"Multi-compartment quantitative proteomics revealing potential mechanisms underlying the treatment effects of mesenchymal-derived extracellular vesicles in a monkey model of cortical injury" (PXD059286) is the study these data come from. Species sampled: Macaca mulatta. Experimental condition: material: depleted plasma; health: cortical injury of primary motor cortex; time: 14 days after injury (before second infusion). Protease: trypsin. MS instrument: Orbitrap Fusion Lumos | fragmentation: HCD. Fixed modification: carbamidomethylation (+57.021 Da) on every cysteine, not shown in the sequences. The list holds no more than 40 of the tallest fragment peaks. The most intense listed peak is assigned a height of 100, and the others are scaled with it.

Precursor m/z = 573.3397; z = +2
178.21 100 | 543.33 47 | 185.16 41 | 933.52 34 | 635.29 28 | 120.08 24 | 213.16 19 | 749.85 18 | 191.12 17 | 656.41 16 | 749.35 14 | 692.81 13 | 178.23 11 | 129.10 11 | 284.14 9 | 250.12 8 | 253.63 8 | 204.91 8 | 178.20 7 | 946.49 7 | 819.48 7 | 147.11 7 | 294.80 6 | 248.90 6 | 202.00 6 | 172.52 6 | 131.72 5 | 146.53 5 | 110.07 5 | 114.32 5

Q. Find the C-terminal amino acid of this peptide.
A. Lysine, written K.

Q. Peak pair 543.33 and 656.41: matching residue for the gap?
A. Observed 113.08, residue mass 113.08, matched to leucine or isoleucine (L/I).

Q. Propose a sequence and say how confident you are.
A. VINYIPWIK
Posterior probability: 0.99

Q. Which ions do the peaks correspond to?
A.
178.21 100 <none> | 543.33 47 <y4> | 185.16 41 <a2> | 933.52 34 <y7> | 635.29 28 <none> | 120.08 24 <none> | 213.16 19 <b2> | 749.85 18 <none> | 191.12 17 <none> | 656.41 16 <y5> | 749.35 14 <none> | 692.81 13 <none> | 178.23 11 <none> | 129.10 11 <y1-H2O> | 284.14 9 <none> | 250.12 8 <none> | 253.63 8 <none> | 204.91 8 <none> | 178.20 7 <none> | 946.49 7 <none> | 819.48 7 <y6> | 147.11 7 <y1> | 294.80 6 <none> | 248.90 6 <none> | 202.00 6 <none> | 172.52 6 <none> | 131.72 5 <none> | 146.53 5 <none> | 110.07 5 <none> | 114.32 5 <none>

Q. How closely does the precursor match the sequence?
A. The computed m/z is 573.3395; the error is therefore +0.3 ppm.